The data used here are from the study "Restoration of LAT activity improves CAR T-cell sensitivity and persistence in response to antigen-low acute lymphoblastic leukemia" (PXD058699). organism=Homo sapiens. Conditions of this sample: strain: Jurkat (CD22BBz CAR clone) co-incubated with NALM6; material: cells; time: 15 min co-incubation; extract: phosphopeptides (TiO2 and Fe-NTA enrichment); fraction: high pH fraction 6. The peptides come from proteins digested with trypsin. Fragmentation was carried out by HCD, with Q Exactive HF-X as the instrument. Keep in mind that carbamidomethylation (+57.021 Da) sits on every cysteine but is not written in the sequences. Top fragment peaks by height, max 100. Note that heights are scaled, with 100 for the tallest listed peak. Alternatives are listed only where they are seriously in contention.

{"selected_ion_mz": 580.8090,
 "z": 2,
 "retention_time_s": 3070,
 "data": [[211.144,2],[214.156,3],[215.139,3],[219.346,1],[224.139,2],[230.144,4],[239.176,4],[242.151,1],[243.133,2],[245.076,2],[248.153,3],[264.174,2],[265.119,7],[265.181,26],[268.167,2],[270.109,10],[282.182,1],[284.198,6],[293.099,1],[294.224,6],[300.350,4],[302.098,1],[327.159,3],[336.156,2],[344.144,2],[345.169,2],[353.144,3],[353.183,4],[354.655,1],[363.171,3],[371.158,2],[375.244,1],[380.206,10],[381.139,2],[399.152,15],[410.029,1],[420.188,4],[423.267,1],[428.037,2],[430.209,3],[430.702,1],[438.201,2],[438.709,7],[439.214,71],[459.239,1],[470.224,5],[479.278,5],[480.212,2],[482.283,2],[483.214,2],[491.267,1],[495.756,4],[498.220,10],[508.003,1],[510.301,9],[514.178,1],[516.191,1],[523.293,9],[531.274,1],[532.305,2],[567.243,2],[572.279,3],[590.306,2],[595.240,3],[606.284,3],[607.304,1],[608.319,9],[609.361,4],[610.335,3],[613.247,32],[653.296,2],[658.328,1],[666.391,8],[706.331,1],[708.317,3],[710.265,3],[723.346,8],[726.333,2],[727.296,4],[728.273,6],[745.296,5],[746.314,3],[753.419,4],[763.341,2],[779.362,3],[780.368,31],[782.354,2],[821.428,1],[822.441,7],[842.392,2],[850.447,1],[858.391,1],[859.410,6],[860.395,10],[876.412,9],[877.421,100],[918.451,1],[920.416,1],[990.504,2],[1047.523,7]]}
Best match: LGLPGDEVDNK[Label:2H(4)], 99%
PTMs: a SILAC label on K11
Formula: C49H77[2H]4N13O19
Calculated monoisotopic mass: 1159.6023 Da
Mass error: +1.0 ppm
Backbone bonds with an ion: 9 of 10
Precursor neutral mass: 1159.603 Da
Marked peaks: y2 265.181, y3 380.206, y4 479.278, y5 608.319, y6 723.346, y7 780.368, y8 877.421, y8(2+) 439.214, y9 990.504, y9(2+) 495.756, y10 1047.523, b3 284.198, y2-NH3 248.153, y5-H2O 590.306, y7-NH3 763.341, y8-H2O 859.410, y8-NH3 860.395, y8-H2O(2+) 430.209, y8-NH3(2+) 430.702, internal LP 211.144, internal DE 245.076, internal GLP 268.167, internal PGD 270.109, internal GDE 302.098, internal DEV 344.144, internal PGDE 399.152, internal PGDEV 498.220, internal PGDEVD 613.247